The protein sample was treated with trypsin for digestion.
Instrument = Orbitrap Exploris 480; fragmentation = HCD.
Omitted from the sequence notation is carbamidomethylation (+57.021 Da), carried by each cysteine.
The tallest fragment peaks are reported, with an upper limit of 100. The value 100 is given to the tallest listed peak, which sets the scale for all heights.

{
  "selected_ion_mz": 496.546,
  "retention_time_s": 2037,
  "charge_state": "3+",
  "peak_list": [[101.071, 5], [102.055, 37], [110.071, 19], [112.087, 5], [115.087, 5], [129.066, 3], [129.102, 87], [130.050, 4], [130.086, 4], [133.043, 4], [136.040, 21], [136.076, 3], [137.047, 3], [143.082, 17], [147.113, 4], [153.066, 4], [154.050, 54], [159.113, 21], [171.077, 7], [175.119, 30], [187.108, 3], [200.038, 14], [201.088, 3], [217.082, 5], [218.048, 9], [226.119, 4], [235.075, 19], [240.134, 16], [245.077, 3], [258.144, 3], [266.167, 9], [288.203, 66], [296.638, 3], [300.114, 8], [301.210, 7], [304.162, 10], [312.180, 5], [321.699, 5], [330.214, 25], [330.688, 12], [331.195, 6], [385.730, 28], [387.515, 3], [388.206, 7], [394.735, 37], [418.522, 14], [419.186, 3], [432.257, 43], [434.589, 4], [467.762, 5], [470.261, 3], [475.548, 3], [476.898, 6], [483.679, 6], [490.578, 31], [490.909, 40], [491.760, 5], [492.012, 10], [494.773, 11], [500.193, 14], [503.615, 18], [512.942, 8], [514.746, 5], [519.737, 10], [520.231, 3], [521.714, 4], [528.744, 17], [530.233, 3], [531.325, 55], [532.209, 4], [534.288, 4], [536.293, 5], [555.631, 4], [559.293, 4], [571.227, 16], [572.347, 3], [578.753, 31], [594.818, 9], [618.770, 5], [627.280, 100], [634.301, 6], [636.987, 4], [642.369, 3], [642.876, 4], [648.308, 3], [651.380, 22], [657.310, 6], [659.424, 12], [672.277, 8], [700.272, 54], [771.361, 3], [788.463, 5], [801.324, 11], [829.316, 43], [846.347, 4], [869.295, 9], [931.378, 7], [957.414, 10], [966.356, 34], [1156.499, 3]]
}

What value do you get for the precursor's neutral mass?
Computed: 1486.616 Da. Method: (m/z − 1.00728) × 3.

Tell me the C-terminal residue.
It is arginine (R).

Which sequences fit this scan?
SM(ox)PPQCHCADIR
Estimated probability: 0.99
Other possibilities: none close

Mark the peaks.
y1 175.119 | y2 288.203 | y5 634.301 | y6 771.361 | y9 1156.499 | y9++ 578.753 | y10++ 627.280 | y10+++ 418.522 | b2 235.075 | y8-NH3++ 521.714 | y10-NH3++ 618.770 | b2-CH4SO 171.077 | imm Q 101.071 | imm H 110.071 | imm R-NH3 112.087 | imm C(cam) 133.043